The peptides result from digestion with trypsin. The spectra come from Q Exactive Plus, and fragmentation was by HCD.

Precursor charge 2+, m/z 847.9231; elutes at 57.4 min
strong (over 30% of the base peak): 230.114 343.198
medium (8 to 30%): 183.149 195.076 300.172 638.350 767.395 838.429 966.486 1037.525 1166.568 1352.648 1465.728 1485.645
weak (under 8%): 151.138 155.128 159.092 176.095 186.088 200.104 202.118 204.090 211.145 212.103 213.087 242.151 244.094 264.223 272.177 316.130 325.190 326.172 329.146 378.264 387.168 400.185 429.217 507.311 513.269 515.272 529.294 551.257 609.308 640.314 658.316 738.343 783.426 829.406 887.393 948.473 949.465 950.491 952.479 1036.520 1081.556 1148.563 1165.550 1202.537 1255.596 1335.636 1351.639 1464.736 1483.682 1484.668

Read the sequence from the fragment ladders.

Given a precursor m/z of 847.9231 and a charge of 2+, the neutral mass equals 1693.832 Da.

y series (read from the C-terminus; start 19.018, water plus a proton):
y1 151.138: +132.120 = K(+4.03)
y2 264.223: +113.085 = L/I
y3 378.264: +114.041 = N
y4 507.311: +129.047 = E
y5 638.350: +131.039 = M
y6 767.395: +129.045 = E
y7 838.429: +71.034 = A
y8 966.486: +128.057 = Q
y9 1037.525: +71.039 = A
y10 1166.568: +129.043 = E
y11 1352.648: +186.080 = W
y12 1465.728: +113.080 = L/I
MH+ minus the last y ion: 229.11 = perhaps Q + T (order unknown)

b ions in order from the N-terminus, measured from a proton (1.007):
b2 230.114: +229.107 = perhaps Q + T (order unknown)
b3 343.198: +113.084 = L/I
b5 658.316: +315.118 = perhaps E + W (order unknown)

Sequence with mass gaps: [229.107]LWEAQAEMENLK(+4). Any L could be I.

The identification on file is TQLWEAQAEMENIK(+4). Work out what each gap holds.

The gap of 229.107 is TQ, calculated 229.106.
Total: 1693.828 Da calculated, 1693.832 Da from the precursor.

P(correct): 99%
Peak identities:
ion	m/z
y1	151.138
imm W	159.092
internal AQ	200.104
a2	202.118
b2-H2O	212.103
b2-NH3	213.087
b2	230.114
internal QL	242.151
internal EN	244.094
y2	264.223
internal LW-CO	272.177
internal LW	300.172
internal WE	316.130
b3-H2O	325.190
b3-NH3	326.172
internal EAQ	329.146
b3	343.198
y3	378.264
internal WEA	387.168
internal EAQA	400.185
internal LWE	429.217
y4	507.311
y5	638.350
b5-H2O	640.314
b5	658.316
y6	767.395
y7	838.429
y8-H2O	948.473
y8-NH3	949.465
y8	966.486
y9	1037.525
y10-H2O	1148.563
y10	1166.568
y11	1352.648
y12	1465.728